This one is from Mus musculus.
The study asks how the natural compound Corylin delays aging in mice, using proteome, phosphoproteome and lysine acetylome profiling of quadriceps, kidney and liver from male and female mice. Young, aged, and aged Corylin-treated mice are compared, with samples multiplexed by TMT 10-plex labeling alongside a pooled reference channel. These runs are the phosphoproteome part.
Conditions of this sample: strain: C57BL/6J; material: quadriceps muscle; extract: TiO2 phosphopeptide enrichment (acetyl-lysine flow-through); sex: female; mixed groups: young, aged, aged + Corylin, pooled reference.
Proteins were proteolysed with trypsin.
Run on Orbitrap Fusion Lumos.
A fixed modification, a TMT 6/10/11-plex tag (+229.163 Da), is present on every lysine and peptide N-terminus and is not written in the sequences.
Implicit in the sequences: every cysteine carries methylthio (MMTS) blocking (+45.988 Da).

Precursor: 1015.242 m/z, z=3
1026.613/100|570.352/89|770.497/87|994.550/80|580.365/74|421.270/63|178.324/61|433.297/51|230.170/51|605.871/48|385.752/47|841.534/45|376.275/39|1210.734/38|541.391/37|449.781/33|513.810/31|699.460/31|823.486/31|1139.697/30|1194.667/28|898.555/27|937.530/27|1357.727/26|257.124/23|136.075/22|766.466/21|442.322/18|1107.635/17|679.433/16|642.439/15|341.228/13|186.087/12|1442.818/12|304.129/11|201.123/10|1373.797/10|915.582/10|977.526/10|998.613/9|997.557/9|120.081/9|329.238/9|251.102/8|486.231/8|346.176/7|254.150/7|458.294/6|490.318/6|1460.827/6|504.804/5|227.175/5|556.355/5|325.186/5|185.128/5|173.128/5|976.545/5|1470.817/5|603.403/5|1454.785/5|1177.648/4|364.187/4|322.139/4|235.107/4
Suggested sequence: VLVTGAAGQIAYSLLYSIGNGSVFGK, 99%
Modifications: only the fixed ones
Chemical formula: C135[13C]8H229N31[15N]2O39
Theoretical neutral mass: 3042.7160 Da
Intensity explained: 71%
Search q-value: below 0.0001
From protein: Malate dehydrogenase, cytoplasmic (Mdh1, P14152)
Position in protein: 7-32
Neutral mass: 3042.704 Da
Interpreted peaks:
120.081 imm(F)
136.075 imm(Y)
173.128 int(VT-CO)
185.128 int(IA)
186.087 int(GQ)
201.123 int(VT)
227.175 int(LL)
230.170 cleaved tag
235.107 int(AY)
251.102 int(YS)
257.124 int(AGQ)
304.129 int(AYS-H2O)
322.139 int(AYS)
329.238 b1
346.176 int(YSL-H2O)
364.187 int(YSL)
376.275 y1
433.297 y2
442.322 b2
541.391 b3
580.365 y3
642.439 b4
679.433 y4
699.460 b5
766.466 y5
770.497 b6
823.486 y6
841.534 b7
898.555 b8
937.530 y7
976.545 y8-H2O
977.526 y8-NH3
994.550 y8
998.613 a9
1026.613 b9
1107.635 y9
1139.697 b10
1177.648 y10-NH3
1194.667 y10
1210.734 b11
1357.727 y11
1373.797 b12
1442.818 b13-H2O
1460.827 b13
1470.817 y12